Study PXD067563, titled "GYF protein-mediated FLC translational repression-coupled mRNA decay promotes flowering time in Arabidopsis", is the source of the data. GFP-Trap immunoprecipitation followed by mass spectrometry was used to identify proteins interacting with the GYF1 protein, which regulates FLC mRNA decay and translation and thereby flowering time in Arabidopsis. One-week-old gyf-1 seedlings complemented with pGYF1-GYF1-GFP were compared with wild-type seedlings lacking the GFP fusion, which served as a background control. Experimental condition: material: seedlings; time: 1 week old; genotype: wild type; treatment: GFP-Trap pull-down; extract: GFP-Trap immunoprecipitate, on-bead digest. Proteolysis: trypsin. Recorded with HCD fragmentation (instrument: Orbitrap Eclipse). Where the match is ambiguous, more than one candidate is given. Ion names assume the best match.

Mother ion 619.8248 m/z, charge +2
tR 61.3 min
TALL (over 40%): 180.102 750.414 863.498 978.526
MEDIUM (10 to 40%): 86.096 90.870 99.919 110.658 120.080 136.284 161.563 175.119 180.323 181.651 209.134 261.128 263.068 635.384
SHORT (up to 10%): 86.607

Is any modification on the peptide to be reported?
Yes, the peptide has oxidation on M2.

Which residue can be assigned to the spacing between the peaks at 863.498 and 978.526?
The interval measures 115.028 and matches aspartate (D), residue mass 115.027.

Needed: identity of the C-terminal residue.
Arginine, written R.

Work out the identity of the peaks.
175.119 y_1; 635.384 y_5; 750.414 y_6; 863.498 y_7; 978.526 y_8; 261.128 b_2; 263.068 internal M[+15.9949]D; 86.096 L/I immonium

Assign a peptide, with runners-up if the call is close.
- LM[+15.9949]DLDAYLLR 99%

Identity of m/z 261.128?
The peak at m/z 261.128 belongs to b_2, i.e. the first 2 residues (LM), charge 1+.

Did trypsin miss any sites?
None.